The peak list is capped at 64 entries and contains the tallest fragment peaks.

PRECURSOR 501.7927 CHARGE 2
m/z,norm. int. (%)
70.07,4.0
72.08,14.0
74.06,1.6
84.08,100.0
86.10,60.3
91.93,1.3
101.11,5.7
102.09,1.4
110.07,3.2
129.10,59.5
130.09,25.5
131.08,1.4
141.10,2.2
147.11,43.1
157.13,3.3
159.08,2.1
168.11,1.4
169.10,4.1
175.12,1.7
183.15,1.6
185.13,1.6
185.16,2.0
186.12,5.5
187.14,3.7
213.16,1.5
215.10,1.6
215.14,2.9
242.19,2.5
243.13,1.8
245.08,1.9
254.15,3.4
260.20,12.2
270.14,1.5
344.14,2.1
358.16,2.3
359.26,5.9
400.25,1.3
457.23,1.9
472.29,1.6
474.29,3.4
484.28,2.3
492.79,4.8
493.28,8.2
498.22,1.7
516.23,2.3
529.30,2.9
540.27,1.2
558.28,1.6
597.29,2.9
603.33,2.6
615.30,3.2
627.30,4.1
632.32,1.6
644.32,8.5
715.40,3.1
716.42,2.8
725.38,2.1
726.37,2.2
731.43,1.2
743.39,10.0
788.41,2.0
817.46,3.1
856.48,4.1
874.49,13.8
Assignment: KGTLEDVIK (firm)
Mods: none | Elemental formula: C44H79N11O15 | Calculated mass: 1001.5757 Da | Precursor mass error: -4.8 ppm | Backbone bonds with an ion: 8 of 8 | Source protein: Malic protein NAD-binding protein (Cthe_0344, A3DCA3) | Protein's organism: Acetivibrio thermocellus
Assigned peaks: 147.11 [y1 +K] | 260.20 [y2 +I] | 359.26 [y3 +V] | 474.29 [y4 +D] | 603.33 [y5 +E] | 716.42 [y6 +L] | 817.46 [y7 +T] | 874.49 [y8 +G] | 186.12 [b2 +KG] | 400.25 [b4 +TL] | 529.30 [b5 +E] | 644.32 [b6 +D] | 743.39 [b7 +V] | 856.48 [b8 +I] | 129.10 [y1-H2O] | 130.09 [y1-NH3] | 242.19 [y2-H2O] | 168.11 [b2-H2O] | 169.10 [b2-NH3] | 270.14 [b3-NH3] | 627.30 [b6-NH3] | 725.38 [b7-H2O] | 726.37 [b7-NH3] | 101.11 [a1] | 715.40 [a7] | 492.79 [precursor-H2O^2+] | 493.28 [precursor-NH3^2+] | 131.08 [int. GT-CO] | 159.08 [int. GT] | 185.16 [int. VI-CO] | 187.14 [int. TL-CO] | 213.16 [int. VI] | 215.10 [int. DV] | 215.14 [int. TL] | 243.13 [int. LE] | 245.08 [int. ED] | 344.14 [int. EDV] | 358.16 [int. LED] | 457.23 [int. LEDV] | 72.08 [immonium V] | 74.06 [immonium T] | 84.08 [immonium K-NH3] | 86.10 [immonium L/I]

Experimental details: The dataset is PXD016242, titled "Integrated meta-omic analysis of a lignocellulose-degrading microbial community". The sample: organism: SEM1b microbial consortium (Ruminiclostridium thermocellum, Coprothermobacter proteolyticus, Methanothermobacter thermautotrophicus and others); material: cells from culture; medium: spruce cellulose medium; time: 18 h. Digested with trypsin. Acquisition: HCD on Q Exactive.